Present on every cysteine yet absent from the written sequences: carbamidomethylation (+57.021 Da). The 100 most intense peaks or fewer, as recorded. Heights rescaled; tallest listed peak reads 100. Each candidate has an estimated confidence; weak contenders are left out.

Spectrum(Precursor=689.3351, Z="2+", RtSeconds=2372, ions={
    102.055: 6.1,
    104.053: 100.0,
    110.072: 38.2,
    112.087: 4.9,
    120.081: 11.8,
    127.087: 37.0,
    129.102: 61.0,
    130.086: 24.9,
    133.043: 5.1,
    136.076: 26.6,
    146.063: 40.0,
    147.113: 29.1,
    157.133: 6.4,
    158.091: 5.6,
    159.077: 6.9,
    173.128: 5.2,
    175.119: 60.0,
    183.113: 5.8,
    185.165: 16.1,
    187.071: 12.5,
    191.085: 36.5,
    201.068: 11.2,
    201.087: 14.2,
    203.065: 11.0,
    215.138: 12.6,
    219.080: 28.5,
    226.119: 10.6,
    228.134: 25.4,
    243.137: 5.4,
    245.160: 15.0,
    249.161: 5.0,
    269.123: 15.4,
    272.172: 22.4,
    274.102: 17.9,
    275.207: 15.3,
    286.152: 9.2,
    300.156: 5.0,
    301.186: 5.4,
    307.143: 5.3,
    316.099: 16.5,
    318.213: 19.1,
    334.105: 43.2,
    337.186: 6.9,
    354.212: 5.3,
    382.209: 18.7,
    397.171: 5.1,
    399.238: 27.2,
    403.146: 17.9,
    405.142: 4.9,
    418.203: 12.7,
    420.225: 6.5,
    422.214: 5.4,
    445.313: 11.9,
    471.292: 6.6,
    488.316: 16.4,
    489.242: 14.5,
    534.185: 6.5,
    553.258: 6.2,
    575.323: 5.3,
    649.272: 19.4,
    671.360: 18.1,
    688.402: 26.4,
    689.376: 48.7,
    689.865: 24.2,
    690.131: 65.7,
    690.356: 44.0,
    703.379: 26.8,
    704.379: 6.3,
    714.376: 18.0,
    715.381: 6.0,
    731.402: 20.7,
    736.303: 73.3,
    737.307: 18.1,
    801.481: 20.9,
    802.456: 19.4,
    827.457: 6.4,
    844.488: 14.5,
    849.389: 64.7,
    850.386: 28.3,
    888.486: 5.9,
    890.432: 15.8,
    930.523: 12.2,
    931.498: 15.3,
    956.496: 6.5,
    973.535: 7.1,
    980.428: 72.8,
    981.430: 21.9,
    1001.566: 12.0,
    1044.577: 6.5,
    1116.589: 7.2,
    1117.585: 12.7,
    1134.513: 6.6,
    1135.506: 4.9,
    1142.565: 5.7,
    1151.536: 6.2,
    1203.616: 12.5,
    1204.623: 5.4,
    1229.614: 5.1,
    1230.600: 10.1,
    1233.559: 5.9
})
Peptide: LADM[Oxidation]EVQIESAR, very strong, 99%
Formula: C56H96N16O22S
Calculated monoisotopic mass: 1376.6606 Da
Bonds covered: 6 of 11
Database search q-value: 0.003
Source protein: Short-chain specific acyl-CoA dehydrogenase, mitochondrial (DPMN_033974, A0A9D4M6N7)
Taxon: Dreissena polymorpha
Residues whose order the peaks leave open: L1-D3, I8-A11
Marked peaks:
102.06 → Imm-E
104.05 → Imm-M
112.09 → Imm-R-NH3
157.13 → a2
158.09 → y1-NH3
175.12 → y1
300.16 → b3
575.32 → y5
703.38 → y6
704.38 → y6 M+1
802.46 → y7
931.50 → y8

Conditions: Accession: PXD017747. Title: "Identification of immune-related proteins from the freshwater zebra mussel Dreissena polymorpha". Sample species: Dreissena polymorpha. Proteins were proteolysed with trypsin. Acquired on Q Exactive HF.